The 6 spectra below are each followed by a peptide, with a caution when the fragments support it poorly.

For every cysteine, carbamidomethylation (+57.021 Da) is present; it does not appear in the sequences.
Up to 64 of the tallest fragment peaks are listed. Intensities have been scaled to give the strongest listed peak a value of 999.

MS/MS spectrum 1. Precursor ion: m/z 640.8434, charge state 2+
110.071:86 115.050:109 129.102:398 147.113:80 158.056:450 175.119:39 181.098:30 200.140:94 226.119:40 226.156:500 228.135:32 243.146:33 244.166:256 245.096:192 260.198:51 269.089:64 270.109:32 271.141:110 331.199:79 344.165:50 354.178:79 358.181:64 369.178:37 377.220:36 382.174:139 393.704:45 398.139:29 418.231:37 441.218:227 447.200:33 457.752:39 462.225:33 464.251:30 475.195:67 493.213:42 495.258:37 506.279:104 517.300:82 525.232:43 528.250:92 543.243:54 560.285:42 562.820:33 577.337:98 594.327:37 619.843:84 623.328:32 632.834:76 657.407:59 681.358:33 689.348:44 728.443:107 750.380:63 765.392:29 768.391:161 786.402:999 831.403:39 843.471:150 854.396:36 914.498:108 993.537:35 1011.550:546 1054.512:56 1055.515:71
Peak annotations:
129.102 → y1-H2O+
147.113 → y1+
226.156 → y2-H2O+
244.166 → y2+
270.109 → PGD internal
331.199 → y3+
369.178 → PGDV internal
393.704 → y8++
418.231 → y4+
457.752 → y9++
495.258 → PKPGD internal
506.279 → y10++
517.300 → y5+
543.243 → PGDVSS internal
562.820 → y11++
594.327 → PKPGDV internal
689.348 → y7+
768.391 → y8-H2O+
786.402 → y8+
914.498 → y9+
993.537 → y10-H2O+
1011.550 → y10+
Leading candidate: [+42.0106]-NLPKPGDVSSPK [very strong, 99%]
Formula: C56H93N15O19
Monoisotopic mass: 1279.6772 Da
Precursor error: -3.9 ppm
Order not shown by the fragments: G6-D7

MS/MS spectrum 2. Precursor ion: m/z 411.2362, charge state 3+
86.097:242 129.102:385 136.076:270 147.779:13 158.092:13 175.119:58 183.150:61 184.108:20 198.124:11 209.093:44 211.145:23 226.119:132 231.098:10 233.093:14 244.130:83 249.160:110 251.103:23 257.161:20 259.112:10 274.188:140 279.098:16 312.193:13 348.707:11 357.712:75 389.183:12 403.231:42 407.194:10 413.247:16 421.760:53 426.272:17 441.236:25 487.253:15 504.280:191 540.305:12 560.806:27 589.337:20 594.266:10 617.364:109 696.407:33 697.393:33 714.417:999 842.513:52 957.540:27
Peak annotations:
86.097 → immonium L/I
158.092 → y1-NH3+
175.119 → y1+
183.150 → PI-CO internal
211.145 → PI internal
244.130 → y4-NH3++
312.193 → PIT internal
348.707 → y6-H2O++
357.712 → y6++
403.231 → y3+
487.253 → y4-NH3+
504.280 → y4+
540.305 → PITDI internal
617.364 → y5+
696.407 → y6-H2O+
697.393 → y6-NH3+
714.417 → y6+
Leading candidate: [+42.0106]-KIFSPITDIR [strong, 90%]
Formula: C57H94N14O16
Monoisotopic mass: 1230.6972 Da
Precursor error: -8.5 ppm
Order not shown by the fragments: K1-S4, D8-I9

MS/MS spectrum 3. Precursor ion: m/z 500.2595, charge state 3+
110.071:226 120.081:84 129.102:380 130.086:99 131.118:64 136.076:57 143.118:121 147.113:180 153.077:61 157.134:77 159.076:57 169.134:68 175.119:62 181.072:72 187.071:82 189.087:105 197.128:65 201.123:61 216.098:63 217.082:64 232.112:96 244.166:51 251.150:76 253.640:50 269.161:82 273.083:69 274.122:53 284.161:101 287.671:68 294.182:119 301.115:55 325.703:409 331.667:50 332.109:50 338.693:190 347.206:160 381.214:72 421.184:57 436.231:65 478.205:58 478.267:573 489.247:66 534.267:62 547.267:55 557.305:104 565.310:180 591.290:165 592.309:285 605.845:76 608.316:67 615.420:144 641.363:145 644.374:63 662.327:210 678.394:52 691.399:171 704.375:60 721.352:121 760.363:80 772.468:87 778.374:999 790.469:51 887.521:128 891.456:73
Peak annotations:
110.071 → immonium H
120.081 → immonium F
129.102 → y1-H2O+
130.086 → y1-NH3+
147.113 → y1+
294.182 → y2+
301.115 → GEN internal
381.214 → y3+
478.267 → y4+
592.309 → y5+
721.352 → y6+
760.363 → y7-H2O+
778.374 → y7+
891.456 → y8+
Leading candidate: [+42.0106]-HKELGIGENPSFK as its M+1 isotope [strong, 90%]
Formula: C67H104N18O21
Monoisotopic mass: 1496.7623 Da
Order not shown by the fragments: H1-G5

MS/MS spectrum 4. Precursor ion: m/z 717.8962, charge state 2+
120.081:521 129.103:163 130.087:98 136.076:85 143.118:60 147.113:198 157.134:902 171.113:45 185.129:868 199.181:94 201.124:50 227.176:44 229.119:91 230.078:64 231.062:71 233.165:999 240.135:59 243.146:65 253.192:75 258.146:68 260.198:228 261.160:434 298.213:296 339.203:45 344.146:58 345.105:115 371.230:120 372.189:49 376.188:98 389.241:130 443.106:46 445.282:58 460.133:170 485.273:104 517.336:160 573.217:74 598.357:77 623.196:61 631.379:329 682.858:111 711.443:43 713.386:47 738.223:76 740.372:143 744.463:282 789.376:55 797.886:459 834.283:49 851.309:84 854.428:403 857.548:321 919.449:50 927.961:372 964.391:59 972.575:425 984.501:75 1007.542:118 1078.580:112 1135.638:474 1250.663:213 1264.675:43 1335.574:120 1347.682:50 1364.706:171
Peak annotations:
129.103 → y1-H2O+
130.087 → y1-NH3+
136.076 → immonium Y
147.113 → y1+
185.129 → a2+
376.188 → b3+
744.463 → y6+
857.548 → y7+
972.575 → y8+
Leading candidate: [+42.0106]-GIYSN[+0.9840]LEIINKK [strong, 95%]
Formula: C65H107N15O21
Monoisotopic mass: 1433.7766 Da
Precursor error: +0.9 ppm
Order not shown by the fragments: G1-Y3, E7-K11

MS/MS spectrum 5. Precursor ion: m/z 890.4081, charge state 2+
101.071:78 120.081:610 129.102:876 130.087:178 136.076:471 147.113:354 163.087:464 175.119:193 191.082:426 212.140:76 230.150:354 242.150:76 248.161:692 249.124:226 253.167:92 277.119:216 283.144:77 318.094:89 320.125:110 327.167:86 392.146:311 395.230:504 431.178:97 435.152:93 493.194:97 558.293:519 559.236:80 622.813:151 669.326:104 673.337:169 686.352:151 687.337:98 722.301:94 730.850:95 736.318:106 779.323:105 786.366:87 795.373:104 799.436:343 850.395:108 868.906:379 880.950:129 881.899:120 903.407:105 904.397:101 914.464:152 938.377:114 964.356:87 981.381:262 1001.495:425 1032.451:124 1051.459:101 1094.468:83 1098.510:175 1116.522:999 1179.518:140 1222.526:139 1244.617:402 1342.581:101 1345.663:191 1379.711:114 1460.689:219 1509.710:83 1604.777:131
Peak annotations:
101.071 → immonium Q
120.081 → immonium F
129.102 → y1-H2O+
130.087 → y1-NH3+
136.076 → immonium Y
147.113 → y1+
230.150 → y2-H2O+
242.150 → LQ internal
248.161 → y2+
249.124 → FT internal
318.094 → DSD internal
395.230 → y3+
431.178 → DSDL internal
558.293 → y4+
622.813 → y10++
669.326 → y5-NH3+
673.337 → y11++
686.352 → y5+
730.850 → y12++
786.366 → y13-H2O++
795.373 → y13++
799.436 → y6+
914.464 → y7+
1001.495 → y8+
1098.510 → y9-H2O+
1116.522 → y9+
1244.617 → y10+
1345.663 → y11+
1460.689 → y12+
Leading candidate: [+42.0106]-FEDTKDSDLQYFTK as its M+1 isotope [very strong, 99%]
Formula: C80H115N17O29
Monoisotopic mass: 1777.8047 Da
Order not shown by the fragments: none

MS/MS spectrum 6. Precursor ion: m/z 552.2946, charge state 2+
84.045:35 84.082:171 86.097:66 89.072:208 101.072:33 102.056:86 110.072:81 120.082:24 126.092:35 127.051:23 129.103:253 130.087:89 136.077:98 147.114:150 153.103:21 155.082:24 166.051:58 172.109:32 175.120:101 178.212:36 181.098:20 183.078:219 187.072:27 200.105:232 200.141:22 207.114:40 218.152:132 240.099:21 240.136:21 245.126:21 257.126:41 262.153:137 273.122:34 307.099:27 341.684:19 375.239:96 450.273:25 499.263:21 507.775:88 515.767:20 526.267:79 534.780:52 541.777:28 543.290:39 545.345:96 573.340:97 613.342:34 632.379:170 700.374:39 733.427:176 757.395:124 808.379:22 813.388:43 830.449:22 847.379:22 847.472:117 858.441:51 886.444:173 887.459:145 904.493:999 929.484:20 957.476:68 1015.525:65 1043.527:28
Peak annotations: no ion series assigned
Leading candidate: unknown

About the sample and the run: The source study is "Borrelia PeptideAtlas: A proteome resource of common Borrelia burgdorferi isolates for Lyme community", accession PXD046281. The sample was taken from Borreliella burgdorferi.